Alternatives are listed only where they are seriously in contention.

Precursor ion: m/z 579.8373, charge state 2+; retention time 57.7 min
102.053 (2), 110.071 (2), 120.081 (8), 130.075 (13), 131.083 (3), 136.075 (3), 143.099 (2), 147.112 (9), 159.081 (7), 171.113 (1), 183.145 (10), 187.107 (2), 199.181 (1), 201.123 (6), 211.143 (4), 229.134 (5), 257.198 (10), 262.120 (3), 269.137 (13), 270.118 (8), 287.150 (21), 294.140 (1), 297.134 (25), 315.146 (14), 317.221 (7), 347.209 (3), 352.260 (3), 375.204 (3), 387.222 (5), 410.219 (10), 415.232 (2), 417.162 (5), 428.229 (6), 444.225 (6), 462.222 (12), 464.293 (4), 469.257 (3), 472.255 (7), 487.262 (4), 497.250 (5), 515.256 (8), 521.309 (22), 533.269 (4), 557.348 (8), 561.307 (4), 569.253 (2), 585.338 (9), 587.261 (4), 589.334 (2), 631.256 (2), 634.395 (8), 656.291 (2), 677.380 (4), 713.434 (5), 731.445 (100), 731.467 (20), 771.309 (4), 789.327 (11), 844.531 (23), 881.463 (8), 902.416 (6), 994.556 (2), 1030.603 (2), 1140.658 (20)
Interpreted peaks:
- 147.112: y1 +K
- 317.221: y3 +GI
- 464.293: y4 +F
- 521.309: y5 +G
- 634.395: y6 +I
- 731.445: y7 +P
- 844.531: y8 +I
- 1030.603: y9 +W
- 315.146: b2 +QW
- 428.229: b3 +I
- 297.134: b2-H2O
- 410.219: b3-H2O
- 677.380: b6-H2O
- 881.463: b8-H2O
- 994.556: b9-H2O
- 287.150: a2
- 171.113: int. IG
- 211.143: int. IP
- 262.120: int. GFG
- 375.204: int. IGFG
- 415.232: int. PIGF
- 472.255: int. PIGFG
- 585.338: int. PIGFGI
- 120.081: imm. F
Candidate peptides:
* QWIPIGFGIK: 99%
Modifications: none; Formula: C58H87N13O12; Calculated mass: 1157.6597 Da; Precursor mass error: +0.3 ppm; Explained intensity: 56%; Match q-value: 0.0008; Measured neutral mass: 1157.660 Da

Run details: The digesting enzyme was trypsin.